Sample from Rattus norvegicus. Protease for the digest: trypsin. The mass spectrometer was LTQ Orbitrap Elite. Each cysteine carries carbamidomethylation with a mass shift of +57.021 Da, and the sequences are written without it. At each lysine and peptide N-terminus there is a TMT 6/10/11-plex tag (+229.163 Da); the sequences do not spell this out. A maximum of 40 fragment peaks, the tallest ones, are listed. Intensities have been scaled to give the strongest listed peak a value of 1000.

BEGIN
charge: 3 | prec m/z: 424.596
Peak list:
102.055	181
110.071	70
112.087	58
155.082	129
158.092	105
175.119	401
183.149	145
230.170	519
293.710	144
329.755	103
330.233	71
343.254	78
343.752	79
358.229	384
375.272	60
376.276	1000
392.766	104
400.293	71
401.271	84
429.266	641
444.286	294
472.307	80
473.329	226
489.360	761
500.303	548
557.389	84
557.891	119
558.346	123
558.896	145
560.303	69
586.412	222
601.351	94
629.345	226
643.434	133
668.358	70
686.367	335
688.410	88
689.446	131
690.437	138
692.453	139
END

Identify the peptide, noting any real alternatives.
QAAEGPLK, probability 99%

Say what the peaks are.
y1 at 376.28; y2 at 489.36; y3 at 586.41; y3^2 at 293.71; y4 at 643.43; b1 at 358.23; b2 at 429.27; b3 at 500.30; b4 at 629.35; b5 at 686.37; b5-H2O at 668.36; a1 at 330.23; a2 at 401.27; a3 at 472.31; a4 at 601.35; internal-GP at 155.08; immonium E at 102.06; cleaved tag at 230.17

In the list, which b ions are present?
b1, b2, b3, b4 and b5.